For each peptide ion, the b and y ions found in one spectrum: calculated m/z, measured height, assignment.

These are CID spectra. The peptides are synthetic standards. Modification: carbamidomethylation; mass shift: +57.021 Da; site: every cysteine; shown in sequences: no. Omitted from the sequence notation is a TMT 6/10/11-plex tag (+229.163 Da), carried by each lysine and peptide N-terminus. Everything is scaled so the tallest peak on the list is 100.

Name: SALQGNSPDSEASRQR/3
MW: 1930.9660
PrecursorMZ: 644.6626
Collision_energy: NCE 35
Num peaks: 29
230.1430 2 y3 2+
303.1775 4 y2
309.1775 16 y5 2+
317.2022 3 b1
373.6988 1 y6 2+
388.2393 9 b2
417.2148 100 y7 2+
474.7283 1 y8 2+
501.3234 16 b3
523.2547 7 y9 2+
546.3107 1 y4
566.7707 4 y10 2+
617.3478 6 y5
623.7922 5 y11 2+
629.3820 16 b4
652.3029 5 y12 2+
686.4034 10 b5
716.3322 3 y13 2+
746.3904 5 y6
772.8742 4 y14 2+
800.4464 11 b6
808.3928 4 y15 2+
815.4052 9 b14 2+
833.4224 5 y7
879.4344 15 b15 2+
887.4784 32 b7
1045.5021 1 y9
1099.5581 26 b9
1315.6327 3 b11

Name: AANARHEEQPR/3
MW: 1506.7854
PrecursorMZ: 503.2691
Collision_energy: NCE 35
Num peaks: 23
175.1190 11 y1
272.1717 11 y2
301.2073 5 b1
357.2164 38 b5 2+
372.2444 3 b2
398.1908 15 y6 2+
400.2303 29 y3
425.7459 95 b6 2+
476.2414 17 y7 2+
486.2874 100 b3
490.2672 44 b7 2+
511.7599 5 y8 2+
529.2729 32 y4
554.7885 67 b8 2+
557.3245 15 b4
568.7814 2 y9 2+
604.3000 5 y10 2+
618.8177 73 b9 2+
658.3155 23 y5
667.3442 30 b10 2+
713.4256 59 b5
795.3744 27 y6
850.4845 3 b6

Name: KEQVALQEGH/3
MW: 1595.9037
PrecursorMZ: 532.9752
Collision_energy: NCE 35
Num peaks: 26
156.0768 10 y1
213.0982 10 y2
294.2177 1 b1 2+
342.1408 3 y3
358.7390 9 b2 2+
377.1981 1 y7 2+
422.7683 7 b3 2+
441.2274 2 y8 2+
470.1994 2 y4
472.3025 15 b4 2+
505.7487 6 y9 2+
507.8210 28 b5 2+
564.3631 26 b6 2+
583.2834 3 y5
587.4281 2 b1
628.3923 57 b7 2+
654.3206 4 y6
692.9136 82 b8 2+
716.4707 5 b2
721.4244 100 b9 2+
753.3890 1 y7
844.5293 2 b3
881.4476 1 y8
943.5977 1 b4
1014.6348 3 b5
1127.7189 4 b6

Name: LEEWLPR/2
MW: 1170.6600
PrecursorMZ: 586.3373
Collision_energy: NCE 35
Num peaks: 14
175.1190 3 y1
272.1717 9 y2
286.1712 1 y4 2+
343.2543 11 b1
385.2558 6 y3
415.2138 3 y6 2+
472.2969 39 b2
571.3351 100 y4
601.3395 39 b3
700.3777 26 y5
787.4188 29 b4
829.4203 19 y6
900.5028 48 b5
997.5556 6 b6

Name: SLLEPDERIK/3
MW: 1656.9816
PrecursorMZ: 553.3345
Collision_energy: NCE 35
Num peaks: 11
323.2341 10 y3 2+
376.2757 5 y1
387.7554 100 y4 2+
430.2863 1 b2
489.3598 5 y2
493.7953 16 y6 2+
543.3704 2 b3
585.3218 2 b8 2+
671.4006 2 y9 2+
672.4130 17 b4
884.4927 29 b6

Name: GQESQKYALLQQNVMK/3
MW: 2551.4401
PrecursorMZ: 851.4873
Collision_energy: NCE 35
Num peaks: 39
287.1917 1 b1
376.2757 21 y1
415.2502 6 b2
424.7467 1 y5 2+
507.3162 30 y2
544.2928 14 b3
545.3181 4 y7 2+
558.8243 14 b6 2+
601.8600 2 y8 2+
606.3846 17 y3
631.3249 4 b4
637.3786 3 y9 2+
640.3560 30 b7 2+
675.8745 80 b8 2+
718.9103 16 y10 2+
720.4276 33 y4
732.4166 100 b9 2+
759.3834 5 b5
788.9586 77 b10 2+
852.9879 4 b11 2+
897.5392 6 y11 2+
917.0172 38 b12 2+
961.5685 6 y12 2+
974.0386 50 b13 2+
976.5447 26 y6
1005.0845 20 y13 2+
1023.5728 52 b14 2+
1069.6058 4 y14 2+
1089.6288 42 y7
1116.6414 4 b6
1133.6351 4 y15 2+
1202.7129 11 y8
1273.7500 6 y9
1279.7047 3 b7
1350.7418 3 b8
1436.8132 3 y10
1463.8258 5 b9
1576.9099 4 b10
1704.9685 2 b11

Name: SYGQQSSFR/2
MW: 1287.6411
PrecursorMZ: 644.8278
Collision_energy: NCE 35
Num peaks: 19
248.6293 1 y4 2+
312.6586 1 y5 2+
317.2022 9 b1
322.1874 3 y2
405.1987 2 y7 2+
409.2194 3 y3
480.2656 9 b2
486.7303 9 y8 2+
496.2514 4 y4
537.2870 7 b3
624.3100 100 y5
665.3456 13 b4
752.3686 2 y6
793.4042 15 b5
809.3900 14 y7
880.4362 10 b6
967.4683 13 b7
972.4534 14 y8
1114.5366 12 b8

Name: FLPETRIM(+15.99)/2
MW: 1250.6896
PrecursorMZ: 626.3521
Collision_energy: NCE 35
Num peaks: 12
279.1373 2 y2
377.2386 30 b1
487.2870 58 b6 2+
490.3227 51 b2
536.2861 77 y4
543.8291 19 b7 2+
587.3754 2 b3
665.3287 1 y5
716.4180 100 b4
762.3815 42 y6
817.4657 4 b5
875.4655 17 y7

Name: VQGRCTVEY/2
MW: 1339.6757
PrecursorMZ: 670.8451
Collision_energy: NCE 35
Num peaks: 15
311.1237 1 y2
329.2386 8 b1
415.7289 3 b5 2+
442.7002 9 y7 2+
457.2972 11 b2
466.2527 11 b6 2+
506.7295 1 y8 2+
514.3187 3 b3
515.7869 19 b7 2+
580.3082 100 b8 2+
827.3716 1 y6
884.3931 5 y7
931.4981 1 b6
1012.4517 9 y8
1030.5665 4 b7

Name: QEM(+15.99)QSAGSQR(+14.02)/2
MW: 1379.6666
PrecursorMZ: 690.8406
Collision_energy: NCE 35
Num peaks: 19
310.1616 3 y6 2+
317.1932 3 y2
358.2288 63 b1
404.2252 12 y3
461.2467 37 y4
487.2714 100 b2
512.2299 5 y9 2+
532.2838 39 y5
619.3158 57 y6
634.3068 91 b3
747.3744 30 y7
762.3654 16 b4
849.3974 10 b5
894.4098 55 y8
920.4345 34 b6
977.4559 11 b7
1023.4524 72 y9
1064.4880 12 b8
1192.5465 31 b9

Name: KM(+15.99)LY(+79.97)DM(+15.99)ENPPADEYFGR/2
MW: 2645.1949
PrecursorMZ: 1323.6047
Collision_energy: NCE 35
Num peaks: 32
542.2722 8 y4
587.4281 11 b1
671.3148 55 y5
734.4635 4 b2
786.3417 7 y6
798.3662 1 b8 2+
847.5475 2 b3
857.3788 3 y7
895.4189 2 b10 2+
954.4316 9 y8
956.8766 2 y15 2+
988.4510 2 b12 2+
1030.3943 1 y16 2+
1051.4844 100 y9
1052.9723 38 b13 2+
1090.5773 5 b4
1134.5039 5 b14 2+
1165.5272 30 y10
1205.6041 51 b5
1208.0381 3 b15 2+
1236.5488 4 b16 2+
1294.5698 9 y11
1352.6395 2 b6
1441.6052 50 y12
1481.6821 11 b7
1556.6322 4 y13
1595.7251 39 b8
1692.7778 2 b9
1799.6619 2 y14
1860.8677 4 b11
1912.7460 8 y15
1975.8947 19 b12

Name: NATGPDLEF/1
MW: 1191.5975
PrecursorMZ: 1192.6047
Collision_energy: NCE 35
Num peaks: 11
344.2131 4 b1
415.2502 10 b2
516.2979 18 b3
573.3194 13 b4
620.2926 1 y5
670.3721 1 b5
778.3618 2 y7
785.3991 100 b6
849.3989 2 y8
898.4832 28 b7
1027.5258 84 b8

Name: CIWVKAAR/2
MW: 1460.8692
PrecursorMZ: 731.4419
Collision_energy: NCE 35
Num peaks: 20
246.1561 2 y2
317.1932 5 y3
337.7292 2 y4 2+
387.2634 2 y5 2+
390.2009 70 b1
480.3030 5 y6 2+
503.2849 37 b2
536.8451 42 y7 2+
573.3489 42 b5 2+
608.8675 100 b6 2+
644.3860 81 b7 2+
674.4510 34 y4
689.3643 34 b3
773.5195 29 y5
788.4327 26 b4
959.5988 70 y6
1072.6829 52 y7
1145.6906 8 b5
1216.7277 17 b6
1287.7648 68 b7